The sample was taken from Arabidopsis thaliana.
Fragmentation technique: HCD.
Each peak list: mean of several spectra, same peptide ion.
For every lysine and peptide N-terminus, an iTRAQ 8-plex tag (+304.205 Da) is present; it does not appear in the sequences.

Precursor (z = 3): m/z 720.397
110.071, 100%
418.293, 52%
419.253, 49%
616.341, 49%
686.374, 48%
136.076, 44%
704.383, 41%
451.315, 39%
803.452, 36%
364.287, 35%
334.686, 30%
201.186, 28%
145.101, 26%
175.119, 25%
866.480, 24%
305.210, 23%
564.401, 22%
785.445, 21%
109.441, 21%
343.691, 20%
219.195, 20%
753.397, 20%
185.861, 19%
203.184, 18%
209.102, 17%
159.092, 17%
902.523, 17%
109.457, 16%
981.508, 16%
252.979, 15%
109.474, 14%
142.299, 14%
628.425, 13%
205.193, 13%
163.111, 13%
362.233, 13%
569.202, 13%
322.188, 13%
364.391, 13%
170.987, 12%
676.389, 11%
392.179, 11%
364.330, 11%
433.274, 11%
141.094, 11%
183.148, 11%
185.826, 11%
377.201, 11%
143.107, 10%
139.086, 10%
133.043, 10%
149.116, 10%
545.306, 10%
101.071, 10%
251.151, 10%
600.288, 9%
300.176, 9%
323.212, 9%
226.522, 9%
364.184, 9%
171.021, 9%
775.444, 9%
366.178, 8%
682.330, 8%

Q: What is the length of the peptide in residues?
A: Length: 17 residues.

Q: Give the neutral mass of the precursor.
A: From (m/z − 1.00728) × 3 we get 2158.169 Da.

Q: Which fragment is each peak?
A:
- 175.119: y1
- 545.306: y4
- 616.341: y5
- 753.397: y6
- 377.201: y6(2+)
- 866.480: y7
- 981.508: y8
- 362.233: b1
- 419.253: b2
- 704.383: b5
- 803.452: b6
- 902.523: b7
- 686.374: b5-H2O
- 785.445: b6-H2O
- 676.389: a5
- 209.102: int HA
- 251.151: int IH
- 322.188: int IHA
- 366.178: int DIH
- 392.179: int IYD
- 101.071: immonium Q
- 110.071: immonium H
- 136.076: immonium Y
- 305.210: whole tag

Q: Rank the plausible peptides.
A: GGPTSVVIYDIHALQER
Conf.: high, 99%